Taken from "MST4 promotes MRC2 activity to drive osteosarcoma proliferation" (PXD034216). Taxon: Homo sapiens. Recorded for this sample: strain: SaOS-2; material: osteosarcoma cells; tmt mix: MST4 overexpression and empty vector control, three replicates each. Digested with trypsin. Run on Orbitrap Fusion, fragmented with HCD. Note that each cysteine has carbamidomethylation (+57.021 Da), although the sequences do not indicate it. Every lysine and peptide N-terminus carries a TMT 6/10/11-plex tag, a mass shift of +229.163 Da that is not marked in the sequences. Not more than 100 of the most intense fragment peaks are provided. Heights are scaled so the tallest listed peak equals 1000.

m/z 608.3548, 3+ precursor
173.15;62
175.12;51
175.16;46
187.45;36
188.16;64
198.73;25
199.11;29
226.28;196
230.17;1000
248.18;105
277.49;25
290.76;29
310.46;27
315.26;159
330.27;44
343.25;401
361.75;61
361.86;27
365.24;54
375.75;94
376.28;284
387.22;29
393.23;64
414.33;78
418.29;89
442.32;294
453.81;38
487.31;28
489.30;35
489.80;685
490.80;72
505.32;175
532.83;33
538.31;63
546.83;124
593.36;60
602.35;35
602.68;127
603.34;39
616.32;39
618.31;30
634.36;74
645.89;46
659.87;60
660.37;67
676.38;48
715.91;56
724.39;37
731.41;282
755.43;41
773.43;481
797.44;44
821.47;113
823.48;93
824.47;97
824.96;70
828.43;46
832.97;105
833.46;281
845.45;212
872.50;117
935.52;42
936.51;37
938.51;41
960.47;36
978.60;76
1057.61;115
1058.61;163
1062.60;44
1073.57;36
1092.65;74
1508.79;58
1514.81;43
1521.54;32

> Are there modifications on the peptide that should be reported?
No modifications to list.

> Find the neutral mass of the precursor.
It is 1822.043 Da, since (m/z − 1.00728) × 3 gives that value.

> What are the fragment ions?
{"376.28": "y1+ +K", "505.32": "y2+ +E", "634.36": "y3+ +E", "731.41": "y4+ +P", "845.45": "y5+ +N", "960.47": "y6+ +D", "1073.57": "y7+ +I", "715.91": "y8++ +K", "393.23": "b1+ +Y", "375.75": "b2++ +K", "978.60": "b4+ +ID", "489.80": "b4++", "1092.65": "b5+ +N", "546.83": "b5++", "659.87": "b7++ +PE", "724.39": "b8++ +E", "487.31": "y2-H2O+", "828.43": "y5-NH3+", "538.31": "b5-NH3++", "365.24": "a1+", "602.35": "prec-H2O+++", "602.68": "prec-NH3+++", "230.17": "whole tag", "660.37": "b7++ M+1"}

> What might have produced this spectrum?
YKIDNPEEK (very strong, 99%)